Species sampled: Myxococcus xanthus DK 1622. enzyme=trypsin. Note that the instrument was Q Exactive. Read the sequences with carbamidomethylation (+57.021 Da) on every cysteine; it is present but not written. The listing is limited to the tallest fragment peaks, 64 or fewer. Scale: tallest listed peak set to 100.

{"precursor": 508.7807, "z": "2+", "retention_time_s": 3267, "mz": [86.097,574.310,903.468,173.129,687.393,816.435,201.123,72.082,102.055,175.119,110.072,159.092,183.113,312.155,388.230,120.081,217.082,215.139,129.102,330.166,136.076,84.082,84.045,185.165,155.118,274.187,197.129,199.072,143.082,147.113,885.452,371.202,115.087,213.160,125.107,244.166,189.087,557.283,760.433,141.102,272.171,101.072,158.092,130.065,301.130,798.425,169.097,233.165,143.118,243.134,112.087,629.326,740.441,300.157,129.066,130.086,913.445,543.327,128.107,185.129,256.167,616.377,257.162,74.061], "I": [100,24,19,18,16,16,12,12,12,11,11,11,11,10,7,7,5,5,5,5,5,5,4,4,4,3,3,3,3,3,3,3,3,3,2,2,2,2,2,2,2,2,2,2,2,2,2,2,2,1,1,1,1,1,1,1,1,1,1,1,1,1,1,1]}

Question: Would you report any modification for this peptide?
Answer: No.

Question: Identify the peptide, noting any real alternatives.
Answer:
* LSEIWNVR (99%)

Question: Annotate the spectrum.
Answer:
72.082	Imm-V
84.045	Imm-E-H2O
86.097	Imm-L/I
102.055	Imm-E
112.087	Imm-R-NH3
158.092	y1-NH3
159.092	Imm-W
173.129	a2
175.119	y1
183.113	b2-H2O
189.087	int. SE-CO
199.072	int. SE-H2O
201.123	b2
215.139	int. EI-CO
217.082	int. SE
243.134	int. EI
257.162	y2-NH3
274.187	y2
301.130	int. WN
312.155	b3-H2O
330.166	b3
371.202	y3-NH3
388.230	y3
557.283	y4-NH3
574.310	y4
629.326	b5
687.393	y5
798.425	y6-H2O
816.435	y6
885.452	y7-H2O
903.468	y7

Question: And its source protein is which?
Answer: Adventurous-gliding motility protein Z (aglZ, Q1D823), residues 233 to 240.

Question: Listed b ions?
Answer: b2, b3 and b5.

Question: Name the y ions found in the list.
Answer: y1, y2, y3, y4, y5, y6 and y7.